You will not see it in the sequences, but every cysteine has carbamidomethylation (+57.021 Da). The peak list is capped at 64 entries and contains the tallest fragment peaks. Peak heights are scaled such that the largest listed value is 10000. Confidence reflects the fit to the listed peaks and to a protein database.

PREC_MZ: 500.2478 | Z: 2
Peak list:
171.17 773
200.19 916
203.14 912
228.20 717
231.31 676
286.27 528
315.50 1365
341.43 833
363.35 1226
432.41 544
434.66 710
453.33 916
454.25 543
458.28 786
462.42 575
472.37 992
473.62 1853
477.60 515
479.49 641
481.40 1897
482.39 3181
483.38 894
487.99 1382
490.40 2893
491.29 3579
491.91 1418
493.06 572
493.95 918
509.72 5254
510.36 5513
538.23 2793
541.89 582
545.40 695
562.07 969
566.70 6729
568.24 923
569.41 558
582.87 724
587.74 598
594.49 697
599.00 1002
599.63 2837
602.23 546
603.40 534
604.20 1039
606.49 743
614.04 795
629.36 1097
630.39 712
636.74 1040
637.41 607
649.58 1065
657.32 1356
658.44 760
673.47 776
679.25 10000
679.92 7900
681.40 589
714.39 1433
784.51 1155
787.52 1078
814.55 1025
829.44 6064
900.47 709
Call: VADGFFSTR (0.99)
Modified residues: none; Chemical formula: C45H66N12O14; Mass error: -1.1 ppm; Bonds covered: 6 of 8; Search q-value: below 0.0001; Neutral mass: 998.481 Da
Peak annotations: 171.17 -> b2, 286.27 -> b3, 363.35 -> y3, 472.37 -> b5-H2O, 490.40 -> b5, 491.29 -> prec-H2O^2+, 510.36 -> y4, 637.41 -> b6, 657.32 -> y5, 658.44 -> y5 isotope, 714.39 -> y6, 829.44 -> y7, 900.47 -> y8

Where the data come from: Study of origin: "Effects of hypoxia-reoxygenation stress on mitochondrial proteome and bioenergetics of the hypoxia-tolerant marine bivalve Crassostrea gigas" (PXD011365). Sample from Magallana gigas. Sample conditions: material: gill mitochondria; extract: phosphoprotein-enriched mitochondrial proteins. The proteins had been digested by trypsin. Fragment m/z values are accurate only to about 0.5.